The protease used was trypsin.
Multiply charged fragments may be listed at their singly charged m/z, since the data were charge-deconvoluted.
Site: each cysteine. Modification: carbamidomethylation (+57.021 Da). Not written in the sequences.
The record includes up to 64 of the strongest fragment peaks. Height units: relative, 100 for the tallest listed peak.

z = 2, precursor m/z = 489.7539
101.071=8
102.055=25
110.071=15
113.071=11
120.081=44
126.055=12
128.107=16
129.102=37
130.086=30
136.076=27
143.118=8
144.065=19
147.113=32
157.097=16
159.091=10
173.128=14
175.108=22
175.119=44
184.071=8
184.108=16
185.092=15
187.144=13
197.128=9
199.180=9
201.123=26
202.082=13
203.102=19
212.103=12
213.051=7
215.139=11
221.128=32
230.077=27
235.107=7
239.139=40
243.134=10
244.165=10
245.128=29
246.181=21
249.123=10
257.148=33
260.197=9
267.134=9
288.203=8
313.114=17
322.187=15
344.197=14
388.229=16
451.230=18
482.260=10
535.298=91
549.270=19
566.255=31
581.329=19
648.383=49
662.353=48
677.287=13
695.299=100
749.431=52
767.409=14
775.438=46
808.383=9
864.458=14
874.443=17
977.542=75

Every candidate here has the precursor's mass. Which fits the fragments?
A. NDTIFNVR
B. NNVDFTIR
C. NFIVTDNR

Answer: A
Matched b and y ions stand at 7 for A, 3 for B and 2 for C.

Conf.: 0.99
Identified fragments:
y4 535.298
y6 749.431
y5 648.383
imm. F 120.081
y1 175.119
b2 230.077
b3-18 313.114
y3 388.229
y7 864.458
a2 202.082
b2-17 213.051